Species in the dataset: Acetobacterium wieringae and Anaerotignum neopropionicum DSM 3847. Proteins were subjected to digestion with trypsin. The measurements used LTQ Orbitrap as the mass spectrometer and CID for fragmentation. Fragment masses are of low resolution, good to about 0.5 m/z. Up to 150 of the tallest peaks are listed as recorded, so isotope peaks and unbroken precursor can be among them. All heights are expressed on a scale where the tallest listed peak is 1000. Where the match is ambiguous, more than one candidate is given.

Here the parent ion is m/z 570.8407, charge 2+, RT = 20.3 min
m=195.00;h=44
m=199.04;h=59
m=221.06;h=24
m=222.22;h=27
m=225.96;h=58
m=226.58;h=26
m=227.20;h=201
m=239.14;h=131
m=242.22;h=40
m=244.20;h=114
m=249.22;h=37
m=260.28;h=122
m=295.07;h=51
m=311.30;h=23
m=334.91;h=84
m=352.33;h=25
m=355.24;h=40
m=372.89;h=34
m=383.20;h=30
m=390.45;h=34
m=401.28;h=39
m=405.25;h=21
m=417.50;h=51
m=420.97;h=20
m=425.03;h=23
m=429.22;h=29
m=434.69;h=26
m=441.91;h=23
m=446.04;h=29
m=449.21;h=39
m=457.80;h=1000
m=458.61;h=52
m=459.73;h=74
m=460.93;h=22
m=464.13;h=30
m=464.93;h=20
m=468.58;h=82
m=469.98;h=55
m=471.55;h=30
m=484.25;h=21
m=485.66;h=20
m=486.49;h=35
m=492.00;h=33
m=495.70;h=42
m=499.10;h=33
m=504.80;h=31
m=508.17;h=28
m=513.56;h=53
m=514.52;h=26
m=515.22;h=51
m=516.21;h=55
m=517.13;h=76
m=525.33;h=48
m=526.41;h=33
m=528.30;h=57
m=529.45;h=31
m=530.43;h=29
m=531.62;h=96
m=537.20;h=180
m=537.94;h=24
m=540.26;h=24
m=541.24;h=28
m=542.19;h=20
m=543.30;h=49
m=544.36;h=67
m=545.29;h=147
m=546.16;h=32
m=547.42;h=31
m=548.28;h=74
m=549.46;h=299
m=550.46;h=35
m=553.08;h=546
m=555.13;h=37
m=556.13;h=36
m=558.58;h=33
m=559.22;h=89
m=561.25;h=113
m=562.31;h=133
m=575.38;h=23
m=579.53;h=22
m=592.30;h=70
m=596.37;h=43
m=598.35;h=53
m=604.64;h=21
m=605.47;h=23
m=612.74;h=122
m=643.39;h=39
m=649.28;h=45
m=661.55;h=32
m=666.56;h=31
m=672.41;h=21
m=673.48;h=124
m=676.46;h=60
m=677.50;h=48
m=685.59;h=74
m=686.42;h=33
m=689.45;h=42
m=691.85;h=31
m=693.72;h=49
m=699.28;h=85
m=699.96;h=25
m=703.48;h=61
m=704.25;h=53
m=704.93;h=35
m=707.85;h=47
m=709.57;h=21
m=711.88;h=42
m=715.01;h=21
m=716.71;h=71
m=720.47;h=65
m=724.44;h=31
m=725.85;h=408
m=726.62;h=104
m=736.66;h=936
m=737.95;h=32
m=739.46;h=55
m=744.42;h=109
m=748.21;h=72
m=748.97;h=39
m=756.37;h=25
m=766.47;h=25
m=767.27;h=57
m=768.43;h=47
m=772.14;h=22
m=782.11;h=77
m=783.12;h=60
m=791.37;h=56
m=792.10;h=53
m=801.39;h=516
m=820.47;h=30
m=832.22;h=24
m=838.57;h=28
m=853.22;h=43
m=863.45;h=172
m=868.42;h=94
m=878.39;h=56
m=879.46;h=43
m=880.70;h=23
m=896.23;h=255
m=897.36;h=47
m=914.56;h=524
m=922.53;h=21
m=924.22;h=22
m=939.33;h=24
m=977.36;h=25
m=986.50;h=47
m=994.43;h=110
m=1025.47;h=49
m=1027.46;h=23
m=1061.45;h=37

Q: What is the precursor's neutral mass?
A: (m/z − 1.00728) × 2 = 1139.667 Da.

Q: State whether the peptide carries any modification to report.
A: No, none.

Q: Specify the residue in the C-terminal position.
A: Lysine [K].

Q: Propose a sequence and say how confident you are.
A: IILGAQQNGVK
Chance of being right: 0.99
Not ruled out: none

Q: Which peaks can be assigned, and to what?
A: {"227.20": "b2", "457.80": "y9²⁺", "545.29": "y5", "546.16": "y5 iso1", "596.37": "b6", "673.48": "y6", "724.44": "b7", "744.42": "y7", "801.39": "y8", "820.47": "b8-H2O", "838.57": "b8", "914.56": "y9"}

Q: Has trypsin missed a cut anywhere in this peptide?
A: Missed sites: 0.

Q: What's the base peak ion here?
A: You are looking at y9²⁺ at m/z 457.80, which corresponds to the last 9 residues (LGAQQNGVK), charge 2+.

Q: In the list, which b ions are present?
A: b2, b6, b7 and b8.